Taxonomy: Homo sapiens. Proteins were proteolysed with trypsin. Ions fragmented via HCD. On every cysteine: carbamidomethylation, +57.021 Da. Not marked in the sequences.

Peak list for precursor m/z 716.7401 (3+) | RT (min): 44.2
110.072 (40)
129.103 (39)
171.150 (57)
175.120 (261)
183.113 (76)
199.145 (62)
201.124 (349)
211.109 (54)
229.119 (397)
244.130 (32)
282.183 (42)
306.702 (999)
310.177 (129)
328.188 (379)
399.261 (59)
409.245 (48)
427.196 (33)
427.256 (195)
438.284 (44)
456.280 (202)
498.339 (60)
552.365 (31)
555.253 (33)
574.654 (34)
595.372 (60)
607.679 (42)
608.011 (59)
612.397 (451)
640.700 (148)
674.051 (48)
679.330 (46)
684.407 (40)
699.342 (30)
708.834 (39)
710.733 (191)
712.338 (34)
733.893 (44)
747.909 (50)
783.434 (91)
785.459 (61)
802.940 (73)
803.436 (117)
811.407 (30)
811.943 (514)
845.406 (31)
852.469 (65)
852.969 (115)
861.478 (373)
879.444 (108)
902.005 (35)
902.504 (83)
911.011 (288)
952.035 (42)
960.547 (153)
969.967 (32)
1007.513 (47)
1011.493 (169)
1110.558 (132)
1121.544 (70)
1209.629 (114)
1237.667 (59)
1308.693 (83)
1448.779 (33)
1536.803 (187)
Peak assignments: 171.150: internal VV-CO | 175.120: y1 | 199.145: internal VV | 201.124: a2 | 211.109: b2-H2O | 229.119: b2 | 282.183: internal PAL | 306.702: y5++ | 310.177: b3-H2O | 328.188: b3 | 399.261: a4 | 409.245: b4-H2O | 427.256: b4 | 438.284: internal PALR | 456.280: y8++ | 595.372: y5-NH3 | 607.679: y17+++ | 608.011: y17+++ 13C | 612.397: y5 | 640.700: y18+++ | 710.733: precursor-H2O+++ | 747.909: y13++ | 783.434: y14++ | 802.940: y15-H2O++ | 803.436: y15-NH3++ | 811.943: y15++ | 852.469: y16-H2O++ | 852.969: y16-NH3++ | 861.478: y16++ | 902.005: y17-H2O++ | 902.504: y17-NH3++ | 911.011: y17++ | 952.035: y18-NH3++ | 960.547: y18++ | 1237.667: b12 | 1308.693: b13 | 1536.803: b15
Sequence: EVVVVGATNRPDALDPALRR 99%
Modified residues: none | Formula: C92H158N30O29 | Calculated monoisotopic mass: 2147.1811 Da | Matched intensity: 82% | Backbone bonds with an ion: 10 of 19 | From protein: ATPase family gene 2 protein homolog B (AFG2B, Q9BVQ7) | Residues: 337-356 | Organism: Homo sapiens | Precursor neutral mass: 2147.198 Da | Order not fixed by the main ion series: E1-V2, T8-D12, L14-D15, P16-R19